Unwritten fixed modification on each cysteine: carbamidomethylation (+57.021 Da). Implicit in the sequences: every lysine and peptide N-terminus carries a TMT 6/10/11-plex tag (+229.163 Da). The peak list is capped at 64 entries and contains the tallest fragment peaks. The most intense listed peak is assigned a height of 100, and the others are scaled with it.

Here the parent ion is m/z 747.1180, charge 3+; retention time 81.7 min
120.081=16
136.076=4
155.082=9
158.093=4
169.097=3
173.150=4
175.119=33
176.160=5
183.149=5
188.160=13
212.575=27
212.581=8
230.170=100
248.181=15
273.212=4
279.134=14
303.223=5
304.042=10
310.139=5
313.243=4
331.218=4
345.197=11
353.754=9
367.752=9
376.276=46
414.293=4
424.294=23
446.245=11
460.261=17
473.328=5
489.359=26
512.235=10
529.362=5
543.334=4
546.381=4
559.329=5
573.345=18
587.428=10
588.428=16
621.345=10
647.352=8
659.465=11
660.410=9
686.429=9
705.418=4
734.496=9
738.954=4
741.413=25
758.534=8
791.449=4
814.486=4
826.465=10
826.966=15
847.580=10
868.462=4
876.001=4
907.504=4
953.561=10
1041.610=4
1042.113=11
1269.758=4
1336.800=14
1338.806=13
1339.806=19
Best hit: TELLQRPGIEDVAVLK (secure, 99%)
Formula: C95[13C]8H177N23[15N]2O29 | Monoisotopic mass: 2238.3353 Da | Backbone bonds with an ion: 11 of 15 | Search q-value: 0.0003 | Protein match: Early endosome antigen 1 (Eea1, Q8BL66) | Measured neutral mass: 2238.332 Da
Ion assignments: 230.170 [whole tag], 303.223 [a1], 331.218 [b1], 376.276 [y1], 460.261 [b2], 489.359 [y2], 512.235 [int. PGIED], 573.345 [b3], 588.428 [y3], 659.465 [y4], 686.429 [b4], 741.413 [b11^2], 758.534 [y5], 814.486 [b5], 826.465 [b13^2], 826.966 [b13^2+i], 876.001 [b14^2], 953.561 [b6-NH3], 1269.758 [y10]

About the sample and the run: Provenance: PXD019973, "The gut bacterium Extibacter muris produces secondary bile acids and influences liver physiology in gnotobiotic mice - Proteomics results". Organism of origin: Mus musculus. Proteins were digested with trypsin. The peptides were measured on Q Exactive HF.